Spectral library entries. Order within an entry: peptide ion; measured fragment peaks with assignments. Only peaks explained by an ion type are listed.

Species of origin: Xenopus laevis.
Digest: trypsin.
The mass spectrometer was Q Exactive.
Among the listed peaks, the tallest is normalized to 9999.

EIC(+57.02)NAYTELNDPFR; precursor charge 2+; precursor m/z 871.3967
```text
120.08	4697 <imm(F)>
133.04	4140 <imm(C(cam))>
136.08	5292 <imm(Y)>
158.09	976 <y1-NH3>
175.12	4135 <y1>
215.14	2697 <a2>
225.12	937 <b2-H2O>
243.14	713 <b2>
346.12	1784 <internal C(+57.02)NA>
385.15	1396 <b3-H2O>
402.21	738 <y3-NH3>
403.16	505 <b3>
419.24	9999 <y3>
534.27	526 <y4>
570.23	2108 <b5-H2O>
571.22	574 <b5-NH3>
648.31	670 <y5>
761.39	1448 <y6>
890.44	731 <y7>
991.48	1998 <y8>
1154.54	2001 <y9>
1225.58	724 <y10>
1339.64	524 <y11>
```
Assignment confidence: secure

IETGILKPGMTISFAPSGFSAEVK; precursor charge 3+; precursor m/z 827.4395
```text
183.11	228 <internal IS-H2O>
185.09	984 <internal PS>
201.12	235 <internal IS>
207.11	1826 <internal SF-CO>
215.14	5268 <a2>
224.10	740 <internal PSG-H2O>
235.11	1371 <internal SF>
242.11	693 <internal PSG>
242.19	1445 <internal LK>
243.13	4497 <b2>
246.18	1526 <y2>
254.15	240 <internal TGI-H2O>
270.11	271 <internal ETG-H2O>
272.16	2287 <internal TGI>
286.12	616 <internal PGM>
288.12	1188 <internal ETG>
300.16	251 <internal AEV>
306.14	441 <internal SFA>
344.18	707 <b3>
357.21	570 <y3-H2O>
373.21	500 <a4>
375.22	262 <y3>
383.19	1391 <b4-H2O>
385.24	940 <internal TGIL>
387.17	1147 <internal PGMT>
389.18	1299 <internal PSGF>
401.20	1149 <b4>
414.22	253 <internal KPGM>
446.26	931 <y4>
461.24	1220 <y9++>
486.29	857 <a5>
496.28	974 <b5-H2O>
500.26	768 <internal PGMTI>
514.29	1529 <b5>
533.29	1637 <y5>
547.25	526 <internal PSGFSA>
609.36	554 <b6-H2O>
627.38	1100 <b6>
680.36	612 <y6>
737.38	1957 <y7>
824.41	2456 <y8>
903.46	813 <y9-H2O>
921.47	9999 <y9>
992.51	2269 <y10>
1123.62	573 <b11-H2O>
1139.58	1097 <y11>
1141.62	723 <b11>
1226.60	1274 <y12>
1323.72	549 <b13-H2O>
1725.85	745 <y17>
```
Assignment confidence: secure